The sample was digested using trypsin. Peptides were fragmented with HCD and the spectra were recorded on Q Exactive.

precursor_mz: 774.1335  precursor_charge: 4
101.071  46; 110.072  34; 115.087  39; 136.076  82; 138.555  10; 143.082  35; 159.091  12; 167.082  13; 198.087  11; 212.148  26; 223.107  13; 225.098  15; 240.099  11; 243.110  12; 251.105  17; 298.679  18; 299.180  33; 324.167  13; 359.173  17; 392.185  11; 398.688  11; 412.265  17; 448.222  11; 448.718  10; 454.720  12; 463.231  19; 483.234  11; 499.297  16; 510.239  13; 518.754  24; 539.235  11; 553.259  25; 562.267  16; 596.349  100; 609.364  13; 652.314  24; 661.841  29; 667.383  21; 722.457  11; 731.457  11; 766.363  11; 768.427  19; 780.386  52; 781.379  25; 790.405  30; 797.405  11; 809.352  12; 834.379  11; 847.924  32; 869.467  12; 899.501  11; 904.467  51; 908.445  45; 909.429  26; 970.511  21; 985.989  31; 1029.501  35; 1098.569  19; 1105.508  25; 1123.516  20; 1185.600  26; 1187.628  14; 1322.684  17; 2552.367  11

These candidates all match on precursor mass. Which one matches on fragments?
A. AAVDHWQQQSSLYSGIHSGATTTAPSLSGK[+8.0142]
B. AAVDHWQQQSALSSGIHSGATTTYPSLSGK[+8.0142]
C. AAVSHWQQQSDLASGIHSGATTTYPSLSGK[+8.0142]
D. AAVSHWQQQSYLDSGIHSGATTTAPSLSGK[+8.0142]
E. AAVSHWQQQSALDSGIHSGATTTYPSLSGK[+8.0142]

Answer: D
Matches among the b and y ions: 16 for A, 7 for B, 16 for C, 27 for D and 16 for E.

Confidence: 99%
Assignments: y6 = 596.349, immonium Y = 136.076, b7 = 780.386, y19(2+) = 904.467, immonium Q = 101.071, b8 = 908.445, a2 = 115.087, y21(2+) = 1029.501, b2 = 143.082, immonium H = 110.072, y3 = 299.180, y18(2+) = 847.924, y20(2+) = 985.989, y17(2+) = 790.405, y14(2+) = 661.841, y2 = 212.148, y13 = 1185.600, b10-18(2+) = 553.259, b10-18 = 1105.508, b6 = 652.314, b9(2+) = 518.754, y7 = 667.383, y10 = 970.511, b10 = 1123.516, y12 = 1098.569, y8 = 768.427, y6(2+) = 298.679, y4 = 412.265, y14 = 1322.684, b10(2+) = 562.267, y5 = 499.297, SH internal = 225.098, b9-17(2+) = 510.239, VSH internal = 324.167, y9 = 869.467, immonium W = 159.091, b8(2+) = 454.720, SHWQ internal = 539.235, b5-18 = 448.222